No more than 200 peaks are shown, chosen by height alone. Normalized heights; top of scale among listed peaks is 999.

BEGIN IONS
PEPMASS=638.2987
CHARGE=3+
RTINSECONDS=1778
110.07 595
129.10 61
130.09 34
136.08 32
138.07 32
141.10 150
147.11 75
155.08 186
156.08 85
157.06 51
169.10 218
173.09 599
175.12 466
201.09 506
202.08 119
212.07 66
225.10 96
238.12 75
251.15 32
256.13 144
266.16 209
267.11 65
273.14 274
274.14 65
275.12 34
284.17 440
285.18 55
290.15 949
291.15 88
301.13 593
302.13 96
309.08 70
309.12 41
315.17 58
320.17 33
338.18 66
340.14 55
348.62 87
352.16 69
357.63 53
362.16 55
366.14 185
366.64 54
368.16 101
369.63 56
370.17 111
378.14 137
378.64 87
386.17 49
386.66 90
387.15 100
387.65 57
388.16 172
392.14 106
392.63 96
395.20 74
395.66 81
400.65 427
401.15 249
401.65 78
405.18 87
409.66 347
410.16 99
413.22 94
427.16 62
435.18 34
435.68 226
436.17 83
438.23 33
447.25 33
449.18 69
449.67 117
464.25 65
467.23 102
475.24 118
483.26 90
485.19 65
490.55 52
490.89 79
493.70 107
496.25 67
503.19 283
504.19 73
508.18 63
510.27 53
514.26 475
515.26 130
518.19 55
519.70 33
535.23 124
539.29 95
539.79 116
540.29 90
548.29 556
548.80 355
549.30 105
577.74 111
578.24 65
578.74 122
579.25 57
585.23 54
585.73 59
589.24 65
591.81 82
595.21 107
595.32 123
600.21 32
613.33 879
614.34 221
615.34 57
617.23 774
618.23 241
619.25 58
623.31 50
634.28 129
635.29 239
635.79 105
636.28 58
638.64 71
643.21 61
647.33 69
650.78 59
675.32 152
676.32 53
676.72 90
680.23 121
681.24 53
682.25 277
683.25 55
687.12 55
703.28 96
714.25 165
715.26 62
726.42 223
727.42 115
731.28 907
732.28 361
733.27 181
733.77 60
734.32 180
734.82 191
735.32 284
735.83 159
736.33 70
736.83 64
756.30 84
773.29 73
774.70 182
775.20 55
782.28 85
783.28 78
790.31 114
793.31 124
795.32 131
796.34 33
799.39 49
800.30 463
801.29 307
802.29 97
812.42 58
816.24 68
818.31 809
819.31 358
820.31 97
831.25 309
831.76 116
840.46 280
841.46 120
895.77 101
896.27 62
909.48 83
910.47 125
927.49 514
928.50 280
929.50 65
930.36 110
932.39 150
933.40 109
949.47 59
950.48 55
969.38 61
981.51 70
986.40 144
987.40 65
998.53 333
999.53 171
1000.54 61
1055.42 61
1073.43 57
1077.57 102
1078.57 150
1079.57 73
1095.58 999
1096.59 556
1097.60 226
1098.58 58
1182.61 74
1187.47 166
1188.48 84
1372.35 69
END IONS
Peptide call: HYSDNNSPASNIVTEHK (confident)
Modifications: none; Precursor mass error: +1.6 ppm; Intensity explained: 63%; Bonds covered: 15 of 16; Source protein: Gametocyte-specific factor 1 (GTSF1, Q8WW33); Position in protein: 125-141; Protein's organism: Homo sapiens; Neutral mass: 1911.874 Da
Fragment annotation:
H immonium 110.07
y1-H2O 129.10
y1-NH3 130.09
Y immonium 136.08
int(PA-CO) 141.10
y1 147.11
int(PA) 169.10
int(NS) 202.08
int(SPA-H2O) 238.12
int(SPA) 256.13
y2-H2O 266.16
int(EH) 267.11
a2 273.14
a2 M+1 274.14
y2 284.17
y2 M+1 285.18
b2 301.13
b2 M+1 302.13
b5 2+ 309.12
int(SNI) 315.17
b6-NH3 2+ 357.63
b6 2+ 366.14
b6 2+ M+1 366.64
int(TEH) 368.16
int(NSPA) 370.17
b3 388.16
y3-H2O 395.20
b7-H2O 2+ 400.65
b7-H2O 2+ M+1 401.15
b7-H2O 2+ M+2 401.65
b7 2+ 409.66
b7 2+ M+1 410.16
y3 413.22
b8-H2O 2+ 449.18
b8-NH3 2+ 449.67
y8 2+ 464.25
int(VTEH) 467.23
int(PASNI) 483.26
b9 2+ 493.70
y4-H2O 496.25
b4 503.19
b4 M+1 504.19
y4 514.26
y4 M+1 515.26
y10-H2O 2+ 539.29
y10-NH3 2+ 539.79
y10-NH3 2+ M+1 540.29
y10 2+ 548.29
y10 2+ M+1 548.80
y10 2+ M+2 549.30
b11-H2O 2+ 585.23
b11-H2O 2+ M+1 585.73
a5 589.24
y11 2+ 591.81
y5-H2O 595.32
b5-NH3 600.21
y5 613.33
y5 M+1 614.34
y5 M+2 615.34
b5 617.23
b5 M+1 618.23
b12 2+ 650.78
a6 703.28
b6-NH3 714.25
b6-NH3 M+1 715.26
y6 726.42
y6 M+1 727.42
b6 731.28
b6 M+1 732.28
a7 790.31
b7-H2O 800.30
b7-H2O M+1 801.29
b7 818.31
b7 M+1 819.31
b7 M+2 820.31
y7 840.46
y7 M+1 841.46
y8-H2O 909.48
y8-NH3 910.47
y8 927.49
y8 M+1 928.50
y8 M+2 929.50
b9-NH3 969.38
y9-NH3 981.51
b9 986.40
b9 M+1 987.40
y9 998.53
y9 M+1 999.53
y9 M+2 1000.54
b10-H2O 1055.42
b10 1073.43
y10-H2O 1077.57
y10 1095.58
y10 M+1 1096.59
y10 M+2 1097.60
y11 1182.61
b11 1187.47
b11 M+1 1188.48

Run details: Sample species: Homo sapiens. The technique used to fragment the peptides was HCD.